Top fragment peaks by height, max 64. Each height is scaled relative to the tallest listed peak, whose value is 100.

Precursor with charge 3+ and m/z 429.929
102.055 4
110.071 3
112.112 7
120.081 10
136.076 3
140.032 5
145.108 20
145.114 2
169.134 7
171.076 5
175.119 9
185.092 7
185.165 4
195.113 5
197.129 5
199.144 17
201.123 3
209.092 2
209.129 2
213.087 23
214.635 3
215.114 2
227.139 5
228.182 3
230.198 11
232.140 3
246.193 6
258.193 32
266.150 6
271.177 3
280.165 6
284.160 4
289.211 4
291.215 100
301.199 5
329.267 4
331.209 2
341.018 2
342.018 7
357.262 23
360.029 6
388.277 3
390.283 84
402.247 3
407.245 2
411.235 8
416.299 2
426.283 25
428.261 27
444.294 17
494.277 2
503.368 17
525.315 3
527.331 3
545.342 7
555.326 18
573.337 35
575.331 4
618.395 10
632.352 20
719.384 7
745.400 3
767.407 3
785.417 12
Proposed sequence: (+144.10)-LVSEPDIVK(+144.10)
Conf.: 99%
Modified residues: an iTRAQ 4-plex tag on the N-terminus and an iTRAQ 4-plex tag on K9
Calculated monoisotopic mass: 1286.7689 Da
Bond coverage: 8 of 8
Taxon: Mus musculus
Neutral mass: 1286.765 Da
Peak labels: Imm-E = 102.055 | whole tag = 145.108 | int(PD-CO) = 185.092 | int(PD) = 213.087 | a1 = 230.198 | b1 = 258.193 | y1 = 291.215 | a2 = 329.267 | b2 = 357.262 | y2 = 390.283 | a3 = 416.299 | b3-H2O = 426.283 | b3 = 444.294 | y3 = 503.368 | a4 = 545.342 | b4-H2O = 555.326 | b4 = 573.337 | y4 = 618.395 | b6-H2O = 767.407 | b6 = 785.417

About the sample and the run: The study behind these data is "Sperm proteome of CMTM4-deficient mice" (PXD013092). The sample was sourced from Mus musculus. Experimental condition: material: sperm; itraq mix: Cmtm4 knockout and wild type. Protease used: trypsin. Measured on Q Exactive.